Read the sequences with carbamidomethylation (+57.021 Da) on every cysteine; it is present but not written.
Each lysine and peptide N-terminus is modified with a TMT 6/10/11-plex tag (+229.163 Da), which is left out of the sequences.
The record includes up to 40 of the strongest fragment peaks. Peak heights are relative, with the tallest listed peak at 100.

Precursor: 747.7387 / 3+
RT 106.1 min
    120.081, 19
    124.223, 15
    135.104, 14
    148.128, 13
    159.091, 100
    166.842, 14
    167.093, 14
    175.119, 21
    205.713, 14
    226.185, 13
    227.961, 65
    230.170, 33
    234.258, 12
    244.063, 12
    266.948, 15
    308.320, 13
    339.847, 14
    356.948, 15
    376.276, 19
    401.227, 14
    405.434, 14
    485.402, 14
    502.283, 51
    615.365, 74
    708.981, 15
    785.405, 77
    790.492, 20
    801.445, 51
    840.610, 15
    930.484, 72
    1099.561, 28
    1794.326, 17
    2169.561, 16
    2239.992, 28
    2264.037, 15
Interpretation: GNTLWELVSNLPNWGVGR
Conf.: 0.90
Not ruled out: none
Formula: C99[13C]4H158N27[15N]O28
Calculated mass: 2240.1905 Da
Explained intensity: 53%
Backbone bonds with an ion: 7 of 17
Source protein: Mitochondrial ribosomal protein S34 (mRpS34, Q9VV39)
Protein positions: 17-34
Residues whose order the peaks leave open: G1-T3, L7-V8, S9-L11, P12-G17
Peak labels: y1 at 175.119, y7 at 785.405, y10 at 1099.561, b3 at 502.283, b4 at 615.365, b5 at 801.445, b6 at 930.484, imm W at 159.091, whole tag at 230.170

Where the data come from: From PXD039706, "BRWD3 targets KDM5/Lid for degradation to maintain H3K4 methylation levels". The sample is from Drosophila melanogaster. Digestion: trypsin. Precursors were fragmented using HCD; instrument: Orbitrap Fusion.